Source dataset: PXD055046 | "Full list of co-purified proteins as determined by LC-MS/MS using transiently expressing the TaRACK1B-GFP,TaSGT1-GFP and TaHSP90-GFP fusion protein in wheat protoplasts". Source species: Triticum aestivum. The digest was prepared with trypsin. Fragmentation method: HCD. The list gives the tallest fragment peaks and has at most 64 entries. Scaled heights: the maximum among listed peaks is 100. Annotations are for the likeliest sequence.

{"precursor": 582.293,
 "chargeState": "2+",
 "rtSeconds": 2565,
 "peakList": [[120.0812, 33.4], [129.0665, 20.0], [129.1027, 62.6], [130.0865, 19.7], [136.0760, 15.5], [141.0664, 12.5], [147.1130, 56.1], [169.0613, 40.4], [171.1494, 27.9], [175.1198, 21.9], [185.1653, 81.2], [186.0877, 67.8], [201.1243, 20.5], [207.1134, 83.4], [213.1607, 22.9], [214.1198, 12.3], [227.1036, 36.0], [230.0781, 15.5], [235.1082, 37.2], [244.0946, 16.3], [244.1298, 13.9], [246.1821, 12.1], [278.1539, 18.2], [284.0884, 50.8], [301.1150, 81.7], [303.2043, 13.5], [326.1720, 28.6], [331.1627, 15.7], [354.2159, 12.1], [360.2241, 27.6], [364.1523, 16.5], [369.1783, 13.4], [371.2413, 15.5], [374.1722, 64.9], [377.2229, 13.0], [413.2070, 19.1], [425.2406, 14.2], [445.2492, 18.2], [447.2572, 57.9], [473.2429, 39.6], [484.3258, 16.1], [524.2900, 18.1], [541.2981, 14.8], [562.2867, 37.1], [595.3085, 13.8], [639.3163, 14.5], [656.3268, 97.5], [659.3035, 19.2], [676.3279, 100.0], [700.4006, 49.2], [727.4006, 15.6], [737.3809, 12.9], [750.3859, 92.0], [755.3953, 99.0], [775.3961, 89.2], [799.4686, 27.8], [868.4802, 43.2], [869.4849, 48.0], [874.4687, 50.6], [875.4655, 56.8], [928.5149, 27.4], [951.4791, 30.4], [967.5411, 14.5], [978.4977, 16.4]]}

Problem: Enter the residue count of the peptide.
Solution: Residues: 10.

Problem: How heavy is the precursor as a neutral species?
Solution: The calculation (m/z − 1.00728) × 2 returns 1162.571 Da.

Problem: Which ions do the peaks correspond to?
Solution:
  120.0812 imm(F)
  129.1027 y1-H2O
  130.0865 y1-NH3
  147.1130 y1
  169.0613 b2-NH3
  186.0877 b2
  278.1539 y2
  284.0884 b3-NH3
  301.1150 b3
  326.1720 DIP internal
  374.1722 PEF internal
  377.2229 y3
  473.2429 PEFV internal
  524.2900 y4
  750.3859 y6
  978.4977 y8

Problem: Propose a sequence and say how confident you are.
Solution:
* GQDIPEFVMK | near certain
Probable co-eluting peptide: KDSPLDVIVVNDSGGVK, charge 3, m/z 581.32; its peaks: b2 244.1298, y2 246.1821, y3 303.2043, b3 331.1627, y4 360.2241, y5 447.2572, b5 541.2981, y6 562.2867, b6 656.3268, y7 676.3279, b7 755.3953, y8 775.3961, b8 868.4802, y9 874.4687, b9 967.5411